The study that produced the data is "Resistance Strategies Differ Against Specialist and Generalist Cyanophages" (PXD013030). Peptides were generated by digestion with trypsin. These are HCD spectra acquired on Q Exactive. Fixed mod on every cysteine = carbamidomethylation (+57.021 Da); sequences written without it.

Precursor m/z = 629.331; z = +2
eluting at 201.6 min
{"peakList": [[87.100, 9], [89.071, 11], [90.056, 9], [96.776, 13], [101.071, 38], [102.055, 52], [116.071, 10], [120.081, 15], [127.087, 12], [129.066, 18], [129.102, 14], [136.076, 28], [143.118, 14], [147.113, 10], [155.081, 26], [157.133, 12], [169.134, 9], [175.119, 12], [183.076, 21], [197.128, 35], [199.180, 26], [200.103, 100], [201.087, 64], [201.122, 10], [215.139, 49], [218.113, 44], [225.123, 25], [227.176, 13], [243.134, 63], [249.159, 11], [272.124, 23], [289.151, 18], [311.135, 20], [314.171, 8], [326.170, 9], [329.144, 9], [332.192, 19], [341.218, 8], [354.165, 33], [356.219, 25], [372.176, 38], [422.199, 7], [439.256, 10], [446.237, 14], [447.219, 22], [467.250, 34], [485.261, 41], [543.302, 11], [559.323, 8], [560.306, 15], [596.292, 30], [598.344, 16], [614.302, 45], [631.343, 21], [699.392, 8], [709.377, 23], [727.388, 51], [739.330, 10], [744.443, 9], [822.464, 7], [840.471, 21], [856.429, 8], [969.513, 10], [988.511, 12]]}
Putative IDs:
1) EIELELLEAQA, probability 99%
Monoisotopic mass: 1256.6500 Da; Bonds covered: 9 of 10; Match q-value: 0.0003; Precursor neutral mass: 1256.647 Da
Matched peaks:
| m/z | ion |
|---|---|
| 90.056 | y1 |
| 101.071 | immonium Q |
| 102.055 | a1 |
| 199.180 | int. LL-CO |
| 200.103 | y2-H2O |
| 201.087 | y2-NH3 |
| 215.139 | a2 |
| 218.113 | y2 |
| 225.123 | b2-H2O |
| 227.176 | int. LL |
| 243.134 | b2 |
| 272.124 | y3-NH3 |
| 289.151 | y3 |
| 311.135 | int. EAQ-H2O |
| 314.171 | int. LEA |
| 329.144 | int. EAQ |
| 354.165 | b3-H2O |
| 356.219 | int. IEL |
| 372.176 | b3 |
| 467.250 | b4-H2O |
| 485.261 | b4 |
| 596.292 | b5-H2O |
| 614.302 | b5 |
| 699.392 | a6 |
| 709.377 | b6-H2O |
| 727.388 | b6 |
| 822.464 | b7-H2O |
| 840.471 | b7 |
| 969.513 | b8 |